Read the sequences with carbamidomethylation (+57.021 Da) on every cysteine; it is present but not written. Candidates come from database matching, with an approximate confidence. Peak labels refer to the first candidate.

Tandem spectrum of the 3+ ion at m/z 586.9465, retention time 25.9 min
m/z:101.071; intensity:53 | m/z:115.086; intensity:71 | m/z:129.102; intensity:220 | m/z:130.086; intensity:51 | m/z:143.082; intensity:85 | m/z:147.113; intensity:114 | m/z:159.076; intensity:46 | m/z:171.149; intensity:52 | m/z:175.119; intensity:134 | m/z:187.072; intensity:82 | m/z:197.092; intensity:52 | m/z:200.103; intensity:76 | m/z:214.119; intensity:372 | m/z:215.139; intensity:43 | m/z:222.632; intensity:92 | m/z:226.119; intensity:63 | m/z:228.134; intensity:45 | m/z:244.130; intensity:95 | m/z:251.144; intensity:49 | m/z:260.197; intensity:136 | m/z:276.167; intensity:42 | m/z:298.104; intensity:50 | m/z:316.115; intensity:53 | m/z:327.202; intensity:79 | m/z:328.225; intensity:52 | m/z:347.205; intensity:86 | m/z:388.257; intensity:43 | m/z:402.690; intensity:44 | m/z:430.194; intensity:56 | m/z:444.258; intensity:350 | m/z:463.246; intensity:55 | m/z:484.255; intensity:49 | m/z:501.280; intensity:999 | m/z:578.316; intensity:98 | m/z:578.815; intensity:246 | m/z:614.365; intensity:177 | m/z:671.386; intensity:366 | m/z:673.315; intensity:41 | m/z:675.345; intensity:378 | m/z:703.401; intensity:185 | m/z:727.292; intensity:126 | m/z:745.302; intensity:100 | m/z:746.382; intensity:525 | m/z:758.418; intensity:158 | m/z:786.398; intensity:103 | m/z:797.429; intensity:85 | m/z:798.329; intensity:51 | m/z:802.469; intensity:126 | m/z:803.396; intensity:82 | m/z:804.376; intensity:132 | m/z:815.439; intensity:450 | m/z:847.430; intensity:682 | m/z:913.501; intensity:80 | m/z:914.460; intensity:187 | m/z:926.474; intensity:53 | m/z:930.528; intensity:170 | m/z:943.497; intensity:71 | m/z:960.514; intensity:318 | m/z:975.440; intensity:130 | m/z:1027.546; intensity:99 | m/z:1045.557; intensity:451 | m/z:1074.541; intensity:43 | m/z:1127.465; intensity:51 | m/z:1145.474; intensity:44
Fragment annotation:
- y1, 175.119
- y2, 276.167
- y3, 347.205
- y4, 444.258
- y4^2+, 222.632
- y5, 501.280
- y5^2+, 251.144
- y6, 614.365
- y7, 671.386
- y8, 758.418
- y9, 815.439
- y10, 943.497
- b2, 143.082
- b3, 244.130
- b5, 430.194
- b8, 745.302
- b13, 1145.474
- y4-17^2+, 214.119
- y5-17, 484.255
- y9-18, 797.429
- y10-17, 926.474
- y10-18^2+, 463.246
- b3-18, 226.119
- b8-18, 727.292
- b9-18, 798.329
- b13-18, 1127.465
- a2, 115.086
- int TG, 159.076
- int GE, 187.072
- int AQ, 200.103
- int GLG, 228.134
- int GEE-18, 298.104
- int GEE, 316.115
- imm Q, 101.071
Possible identities:
  AATGEEGEAQGSGLGPATR - near certain, 99%
Molecular formula: C70H115N23O30
Monoisotopic mass: 1757.8180 Da
Mass error: -0.2 ppm
Explained intensity: 49%
Bonds covered: 14 of 18
Source protein: Ribosomal protein RPS14 (RPS14, A0A125YXW1)
Position in protein: 9-27
Organism: Toxoplasma gondii
Likely interfering peptide: VNLTASPASSAR, charge 2, m/z 587.31; its peaks: b3 327.202, y7 675.345, y8 746.382, y9 847.430, y10 960.514

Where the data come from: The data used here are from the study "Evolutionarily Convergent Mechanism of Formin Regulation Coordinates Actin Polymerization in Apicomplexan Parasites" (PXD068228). Organism(s): Toxoplasma gondii ME49. Sample details: strain: ME49; extract: in-gel tryptic digest. The peptides come from proteins digested with trypsin. Run on Orbitrap Eclipse.